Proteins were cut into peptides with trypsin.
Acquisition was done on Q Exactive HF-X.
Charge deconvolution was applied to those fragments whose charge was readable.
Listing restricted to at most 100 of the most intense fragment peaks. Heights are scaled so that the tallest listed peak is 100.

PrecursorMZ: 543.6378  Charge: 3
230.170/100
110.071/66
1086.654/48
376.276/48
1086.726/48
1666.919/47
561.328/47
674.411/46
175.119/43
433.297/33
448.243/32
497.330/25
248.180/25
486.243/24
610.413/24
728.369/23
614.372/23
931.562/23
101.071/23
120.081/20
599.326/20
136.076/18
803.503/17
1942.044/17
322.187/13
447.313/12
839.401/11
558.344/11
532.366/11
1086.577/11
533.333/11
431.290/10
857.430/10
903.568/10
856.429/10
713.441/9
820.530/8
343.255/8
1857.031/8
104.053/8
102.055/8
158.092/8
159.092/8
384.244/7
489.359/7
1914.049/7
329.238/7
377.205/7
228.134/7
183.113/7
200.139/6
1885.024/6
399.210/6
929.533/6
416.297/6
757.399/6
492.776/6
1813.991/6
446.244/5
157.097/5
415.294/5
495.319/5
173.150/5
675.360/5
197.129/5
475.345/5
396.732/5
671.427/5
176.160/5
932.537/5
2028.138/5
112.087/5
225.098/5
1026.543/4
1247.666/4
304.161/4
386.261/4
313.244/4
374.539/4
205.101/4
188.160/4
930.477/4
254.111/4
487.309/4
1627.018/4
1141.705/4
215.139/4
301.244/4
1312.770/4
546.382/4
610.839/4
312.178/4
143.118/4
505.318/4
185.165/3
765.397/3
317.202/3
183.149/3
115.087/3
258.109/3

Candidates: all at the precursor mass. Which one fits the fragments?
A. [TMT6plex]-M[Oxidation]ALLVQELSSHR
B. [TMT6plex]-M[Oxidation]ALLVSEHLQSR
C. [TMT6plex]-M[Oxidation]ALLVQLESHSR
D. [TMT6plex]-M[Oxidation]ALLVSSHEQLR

A, that is, [TMT6plex]-M[Oxidation]ALLVQELSSHR. Counting the matched b and y ions gives 11 for A, 6 for B, 9 for C and 6 for D.

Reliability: confident
Annotated peaks: immonium Q 101.071, immonium E 102.055, immonium M 104.053, immonium H 110.071, immonium R-NH3 112.087, y1-NH3 158.092, y1 175.119, cleaved tag 230.170, y2 312.178, b1 377.205, b2-CH4SO 384.244, y3 399.210, b2 448.243, y4 486.243, b3-CH4SO 497.330, a3 533.333, b3 561.328, y5 599.326, b4-CH4SO 610.413, b4 674.411, y6 728.369, y7-NH3 839.401, y7 856.429, y7 13C 857.430